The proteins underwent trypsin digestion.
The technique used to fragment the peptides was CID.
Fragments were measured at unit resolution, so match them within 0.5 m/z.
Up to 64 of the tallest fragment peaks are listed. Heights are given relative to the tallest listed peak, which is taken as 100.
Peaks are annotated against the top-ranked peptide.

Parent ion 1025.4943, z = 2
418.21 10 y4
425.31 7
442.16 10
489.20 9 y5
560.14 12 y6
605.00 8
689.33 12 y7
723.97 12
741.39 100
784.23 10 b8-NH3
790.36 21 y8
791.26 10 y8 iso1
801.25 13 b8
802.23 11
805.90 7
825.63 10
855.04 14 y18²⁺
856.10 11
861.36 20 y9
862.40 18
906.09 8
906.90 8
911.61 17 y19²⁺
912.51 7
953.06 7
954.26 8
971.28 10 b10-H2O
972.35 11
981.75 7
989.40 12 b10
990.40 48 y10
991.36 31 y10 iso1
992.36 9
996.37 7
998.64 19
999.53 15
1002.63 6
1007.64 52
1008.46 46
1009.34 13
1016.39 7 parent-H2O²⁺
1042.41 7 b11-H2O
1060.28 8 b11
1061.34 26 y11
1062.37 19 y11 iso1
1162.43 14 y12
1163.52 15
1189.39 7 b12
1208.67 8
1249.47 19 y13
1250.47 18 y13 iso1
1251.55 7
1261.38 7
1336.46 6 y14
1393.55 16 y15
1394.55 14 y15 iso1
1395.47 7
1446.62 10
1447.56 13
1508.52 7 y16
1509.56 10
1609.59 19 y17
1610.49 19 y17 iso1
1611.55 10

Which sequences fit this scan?
EVLVTDGSSTAEATEAAEAAK, probability 99%

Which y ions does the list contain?
y4, y5, y6, y7, y8, y9, y10, y11, y12, y13, y14, y15, y16, y17, y18 and y19.

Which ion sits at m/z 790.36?
You are looking at y8 at m/z 790.36, which corresponds to the last 8 residues (TEAAEAAK), charge 1+.

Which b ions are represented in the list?
b8, b10, b11 and b12.

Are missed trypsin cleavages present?
Count: 0.